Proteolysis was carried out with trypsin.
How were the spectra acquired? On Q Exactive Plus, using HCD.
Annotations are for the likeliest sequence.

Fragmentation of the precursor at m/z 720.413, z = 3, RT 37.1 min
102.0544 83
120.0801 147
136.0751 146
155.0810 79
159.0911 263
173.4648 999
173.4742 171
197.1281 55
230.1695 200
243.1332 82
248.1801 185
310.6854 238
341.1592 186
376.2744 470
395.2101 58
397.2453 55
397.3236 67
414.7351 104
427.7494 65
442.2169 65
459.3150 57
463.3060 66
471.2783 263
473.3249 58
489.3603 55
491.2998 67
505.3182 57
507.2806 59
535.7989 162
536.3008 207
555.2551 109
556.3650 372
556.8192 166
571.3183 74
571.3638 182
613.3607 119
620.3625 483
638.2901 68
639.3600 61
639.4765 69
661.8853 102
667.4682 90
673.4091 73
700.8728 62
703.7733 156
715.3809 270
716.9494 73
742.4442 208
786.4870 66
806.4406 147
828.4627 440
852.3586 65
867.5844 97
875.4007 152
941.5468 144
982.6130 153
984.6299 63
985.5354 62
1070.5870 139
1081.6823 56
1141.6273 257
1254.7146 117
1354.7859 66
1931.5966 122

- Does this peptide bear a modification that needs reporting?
  Yes. Mods: a TMT 6/10/11-plex tag on the N-terminus, oxidation on M13 and a TMT 6/10/11-plex tag on K14.

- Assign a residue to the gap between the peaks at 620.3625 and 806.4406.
  The separation is 186.0781, consistent with tryptophan (W) at residue mass 186.0793.

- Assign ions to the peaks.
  {"376.27": "y1 +K[TMT6plex]", "620.36": "y3 +PM[Oxidation]", "310.69": "y3++", "806.44": "y4 +W", "715.38": "b4", "828.46": "b5 +L", "941.55": "b6 +I", "1070.59": "b7 +E", "1141.63": "b8 +A", "1254.71": "b9 +I", "459.32": "y2-CH4SO", "556.37": "y3-CH4SO", "742.44": "y4-CH4SO", "395.21": "y4-NH3++", "102.05": "E immonium", "159.09": "W immonium", "230.17": "tag ion"}

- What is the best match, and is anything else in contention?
  [TMT6plex]-QIDELIEAIVWPM[Oxidation]K[TMT6plex], probability 99%

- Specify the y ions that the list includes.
  y1, y3 and y4.